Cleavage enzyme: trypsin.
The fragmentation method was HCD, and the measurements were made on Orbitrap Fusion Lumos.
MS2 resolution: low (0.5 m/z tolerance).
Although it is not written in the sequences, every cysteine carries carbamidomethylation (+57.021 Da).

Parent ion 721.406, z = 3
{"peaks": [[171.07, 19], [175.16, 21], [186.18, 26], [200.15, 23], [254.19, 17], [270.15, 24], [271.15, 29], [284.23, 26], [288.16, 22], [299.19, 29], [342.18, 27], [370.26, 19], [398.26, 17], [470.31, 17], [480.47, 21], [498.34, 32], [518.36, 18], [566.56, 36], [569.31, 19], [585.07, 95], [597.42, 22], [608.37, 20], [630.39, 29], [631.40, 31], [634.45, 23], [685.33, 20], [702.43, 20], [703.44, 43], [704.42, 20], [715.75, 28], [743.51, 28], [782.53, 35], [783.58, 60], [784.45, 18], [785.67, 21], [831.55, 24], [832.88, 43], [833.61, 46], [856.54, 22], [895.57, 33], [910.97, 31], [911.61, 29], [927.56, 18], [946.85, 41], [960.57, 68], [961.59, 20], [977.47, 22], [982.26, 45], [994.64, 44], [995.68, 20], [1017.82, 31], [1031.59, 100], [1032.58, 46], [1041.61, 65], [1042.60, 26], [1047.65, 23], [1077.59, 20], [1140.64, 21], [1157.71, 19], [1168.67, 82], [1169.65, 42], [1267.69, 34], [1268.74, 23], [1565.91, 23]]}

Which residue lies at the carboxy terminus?
R, arginine.

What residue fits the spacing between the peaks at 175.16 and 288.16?
The gap equals 113.00 and corresponds to leucine or isoleucine (L/I), which has a residue mass of 113.08.

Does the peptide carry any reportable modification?
The answer is no.

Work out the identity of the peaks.
175.16 [y1]; 200.15 [b2]; 254.19 [b3-NH3]; 270.15 [y2-H2O]; 271.15 [b3]; 288.16 [y2]; 299.19 [b7²⁺]; 342.18 [b4]; 470.31 [a6]; 498.34 [b6]; 518.36 [y4]; 566.56 [b13²⁺]; 585.07 [y10²⁺]; 597.42 [b7]; 631.40 [y5]; 634.45 [y11²⁺]; 685.33 [y6-NH3]; 702.43 [y6]; 715.75 [prec-H2O³⁺]; 782.53 [b10]; 783.58 [y15²⁺]; 831.55 [y7]; 832.88 [y16²⁺]; 895.57 [b11]; 910.97 [y18²⁺]; 946.85 [y19²⁺]; 960.57 [y8]; 961.59 [y8 isotope]; 982.26 [y20²⁺]; 994.64 [b12 or b21²⁺]; 1017.82 [y21²⁺]; 1031.59 [y9]; 1032.58 [y9 isotope]; 1168.67 [y10]; 1169.65 [y10 isotope]; 1267.69 [y11]; 1268.74 [y11 isotope]; 1565.91 [y15]

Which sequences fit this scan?
KAAAGVVGGAIVHAEEALETLR [very high]

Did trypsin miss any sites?
1 (after K1).

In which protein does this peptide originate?
Uncharacterized protein (Tb09.211.0950, Q38E61), residues 893 to 914.